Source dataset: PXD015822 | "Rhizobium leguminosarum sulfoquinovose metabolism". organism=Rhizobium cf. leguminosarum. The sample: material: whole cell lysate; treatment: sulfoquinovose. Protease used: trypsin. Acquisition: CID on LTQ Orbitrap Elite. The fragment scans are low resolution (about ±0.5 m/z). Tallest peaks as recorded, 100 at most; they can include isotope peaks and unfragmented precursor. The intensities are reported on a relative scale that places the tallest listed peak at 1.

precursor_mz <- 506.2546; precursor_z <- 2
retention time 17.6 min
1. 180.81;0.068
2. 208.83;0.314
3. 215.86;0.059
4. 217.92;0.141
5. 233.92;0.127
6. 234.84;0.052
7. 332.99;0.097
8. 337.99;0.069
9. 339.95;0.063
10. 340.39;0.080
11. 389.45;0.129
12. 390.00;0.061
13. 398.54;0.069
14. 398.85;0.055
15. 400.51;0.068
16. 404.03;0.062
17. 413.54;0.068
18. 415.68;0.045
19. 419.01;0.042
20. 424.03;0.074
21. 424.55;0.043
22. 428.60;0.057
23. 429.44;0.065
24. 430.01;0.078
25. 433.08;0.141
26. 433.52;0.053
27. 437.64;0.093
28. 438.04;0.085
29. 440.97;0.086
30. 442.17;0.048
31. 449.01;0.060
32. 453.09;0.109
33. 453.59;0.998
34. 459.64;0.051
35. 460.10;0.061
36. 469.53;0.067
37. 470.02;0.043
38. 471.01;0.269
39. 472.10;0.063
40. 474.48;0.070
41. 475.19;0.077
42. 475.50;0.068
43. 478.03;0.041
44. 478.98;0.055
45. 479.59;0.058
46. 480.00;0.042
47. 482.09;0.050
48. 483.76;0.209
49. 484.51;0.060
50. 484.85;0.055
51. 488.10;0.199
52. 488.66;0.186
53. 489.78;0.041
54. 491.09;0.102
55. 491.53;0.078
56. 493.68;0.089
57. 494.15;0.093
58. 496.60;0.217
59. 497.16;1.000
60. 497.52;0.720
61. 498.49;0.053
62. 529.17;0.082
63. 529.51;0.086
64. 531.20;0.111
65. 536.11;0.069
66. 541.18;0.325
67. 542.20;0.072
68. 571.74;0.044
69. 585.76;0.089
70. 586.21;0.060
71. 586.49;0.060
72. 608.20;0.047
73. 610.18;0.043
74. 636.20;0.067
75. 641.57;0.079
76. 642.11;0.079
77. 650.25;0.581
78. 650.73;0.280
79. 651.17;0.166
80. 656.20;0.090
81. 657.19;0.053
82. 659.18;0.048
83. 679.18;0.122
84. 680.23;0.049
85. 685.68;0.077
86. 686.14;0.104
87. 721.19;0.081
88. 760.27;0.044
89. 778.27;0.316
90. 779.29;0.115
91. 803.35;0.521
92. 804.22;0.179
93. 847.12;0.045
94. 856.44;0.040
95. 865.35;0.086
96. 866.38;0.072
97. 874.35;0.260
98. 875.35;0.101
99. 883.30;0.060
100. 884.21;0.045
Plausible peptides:
1) HAFDHAVSK (very high)
Mods: none
Formula: C45H66N14O13
Cleavages seen: 8 of 8
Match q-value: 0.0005
Residues the ladder does not order: none
Ions assigned: b(2)+ (208.83); y(2)+ (233.92); y(3)+ (332.99); b(3)-H2O+ (337.99); y(8)++ (437.64); b(4)-H2O+ (453.09); b(4)+ (471.01); b(4)+ isotope (472.10); prec-H2O++ (497.16); y(5)+ (541.18); y(5)+ isotope (542.20); b(5)+ (608.20); y(6)+ (656.20); b(6)+ (679.18); b(6)+ isotope (680.23); b(7)-H2O+ (760.27); b(7)+ (778.27); b(7)+ isotope (779.29); y(7)+ (803.35); y(7)+ isotope (804.22); b(8)+ (865.35); y(8)+ (874.35); y(8)+ isotope (875.35)